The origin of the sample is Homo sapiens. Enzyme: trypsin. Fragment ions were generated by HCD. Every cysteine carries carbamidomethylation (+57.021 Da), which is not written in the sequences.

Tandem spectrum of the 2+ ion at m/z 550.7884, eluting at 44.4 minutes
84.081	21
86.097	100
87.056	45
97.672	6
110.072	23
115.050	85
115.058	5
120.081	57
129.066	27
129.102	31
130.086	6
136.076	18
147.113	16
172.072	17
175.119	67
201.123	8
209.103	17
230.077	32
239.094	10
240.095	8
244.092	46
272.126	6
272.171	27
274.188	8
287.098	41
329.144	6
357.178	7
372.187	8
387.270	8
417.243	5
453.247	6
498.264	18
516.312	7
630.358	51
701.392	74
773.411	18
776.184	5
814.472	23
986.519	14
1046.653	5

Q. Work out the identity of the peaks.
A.
y1 +R: 175.119
y2 +V: 274.188
y3 +L: 387.270
y4 +E: 516.312
y5 +N: 630.358
y6 +A: 701.392
y7 +L: 814.472
y9 +GD: 986.519
b1 +(carb)-A: 115.050
b2 +G: 172.072
b3 +D: 287.098
a1: 87.056
int(NE): 244.092
int(NEL): 357.178
L/I immonium: 86.097

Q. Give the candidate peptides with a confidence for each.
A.
  (carb)-AGDLANELVR 99%